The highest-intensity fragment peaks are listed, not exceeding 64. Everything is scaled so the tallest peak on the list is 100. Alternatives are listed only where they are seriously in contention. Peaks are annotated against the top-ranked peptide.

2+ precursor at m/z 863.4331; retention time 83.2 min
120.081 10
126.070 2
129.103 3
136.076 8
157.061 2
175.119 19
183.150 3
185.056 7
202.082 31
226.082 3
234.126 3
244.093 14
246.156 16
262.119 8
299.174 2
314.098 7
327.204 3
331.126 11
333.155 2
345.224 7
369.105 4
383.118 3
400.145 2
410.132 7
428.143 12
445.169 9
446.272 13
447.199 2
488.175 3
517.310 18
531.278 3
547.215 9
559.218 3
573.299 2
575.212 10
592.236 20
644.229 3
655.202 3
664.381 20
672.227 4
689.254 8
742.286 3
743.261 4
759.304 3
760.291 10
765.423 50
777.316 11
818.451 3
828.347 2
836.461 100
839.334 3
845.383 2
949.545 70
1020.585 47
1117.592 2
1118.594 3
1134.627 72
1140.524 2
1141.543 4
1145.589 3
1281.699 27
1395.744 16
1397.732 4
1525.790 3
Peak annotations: y1 +R (175.119), y2 +A (246.156), y3 +V (345.224), y4 +T (446.272), y5 +A (517.310), y6 +F (664.381), y7 +T (765.423), y8 +A (836.461), y9 +L (949.545), y10 +A (1020.585), y11 +N (1134.627), y12 +F (1281.699), y13 +N (1395.744), b2 +SN (202.082), b3 +E (331.126), b4 +N (445.169), b5 +F (592.236), b7 +NA (777.316), y8-H2O (818.451), y11-NH3 (1117.592), b2-NH3 (185.056), b3-NH3 (314.098), b4-NH3 (428.143), b5-NH3 (575.212), b6-NH3 (689.254), b7-H2O (759.304), b7-NH3 (760.291), internal-NE-H2O (226.082), internal-NF-CO (234.126), internal-NE (244.093), internal-NF (262.119), internal-NAL (299.174), internal-FNA (333.155), internal-NFNA (447.199), F immonium (120.081), y11-NH3 13C (1118.594)
Possible sequences:
#1 SNENFNALATFATVAR (confidence 99%)
Mods: none | Chemical formula: C75H116N22O25 | Theoretical neutral mass: 1724.8482 Da | Intensity explained: 87% | Bonds covered: 14 of 15 | Organism: Paracoccus denitrificans | Observed mass: 1724.852 Da | Order not fixed by the main ion series: S1-N2

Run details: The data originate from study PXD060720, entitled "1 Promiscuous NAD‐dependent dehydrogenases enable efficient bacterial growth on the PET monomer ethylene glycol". Sample from Paracoccus denitrificans SD1. Experimental condition: material: cells. The peptides come from proteins digested with trypsin. The spectra come from Orbitrap Exploris 480, and fragmentation was by HCD.